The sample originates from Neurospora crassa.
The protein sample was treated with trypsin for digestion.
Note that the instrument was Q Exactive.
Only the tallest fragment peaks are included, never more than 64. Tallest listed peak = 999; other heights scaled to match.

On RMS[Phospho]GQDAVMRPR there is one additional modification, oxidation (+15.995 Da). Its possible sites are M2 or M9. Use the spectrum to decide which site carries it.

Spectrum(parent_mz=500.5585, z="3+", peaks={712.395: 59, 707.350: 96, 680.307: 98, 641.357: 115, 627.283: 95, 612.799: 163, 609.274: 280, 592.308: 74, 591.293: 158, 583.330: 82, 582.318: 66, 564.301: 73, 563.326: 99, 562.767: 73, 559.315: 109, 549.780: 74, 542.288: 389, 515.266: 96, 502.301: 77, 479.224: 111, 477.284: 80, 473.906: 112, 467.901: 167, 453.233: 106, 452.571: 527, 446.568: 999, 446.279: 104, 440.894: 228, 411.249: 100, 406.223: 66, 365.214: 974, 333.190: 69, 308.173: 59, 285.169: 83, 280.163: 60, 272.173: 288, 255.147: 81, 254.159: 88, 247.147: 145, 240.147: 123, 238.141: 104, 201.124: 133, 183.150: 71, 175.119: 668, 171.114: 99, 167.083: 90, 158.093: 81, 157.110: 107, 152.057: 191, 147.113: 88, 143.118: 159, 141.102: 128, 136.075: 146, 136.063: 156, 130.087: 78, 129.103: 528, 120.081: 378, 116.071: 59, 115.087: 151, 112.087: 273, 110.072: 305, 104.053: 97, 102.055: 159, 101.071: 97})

Result: site M2, RM[Oxidation]S[Phospho]GQDAVMRPR. y6 2+ at 365.214, y9 2+ at 515.266 and y4 at 559.315 can be explained by M2 but not by M9.

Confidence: high
Explained peaks: 175.12 -> y1, 272.17 -> y2, 559.32 -> y4, 280.16 -> y4 2+, 365.21 -> y6 2+, 515.27 -> y9 2+, 157.11 -> y1-H2O, 158.09 -> y1-NH3, 255.15 -> y2-NH3, 411.25 -> y3-NH3, 542.29 -> y4-NH3, 641.36 -> y5-NH3, 712.40 -> y6-NH3, 549.78 -> y10-H3PO4 2+, 240.15 -> b2-CH4SO, 467.90 -> precursor-H3PO4 3+, 479.22 -> precursor-CH4SO 3+, 101.07 -> Imm-Q, 104.05 -> Imm-M, 112.09 -> Imm-R-NH3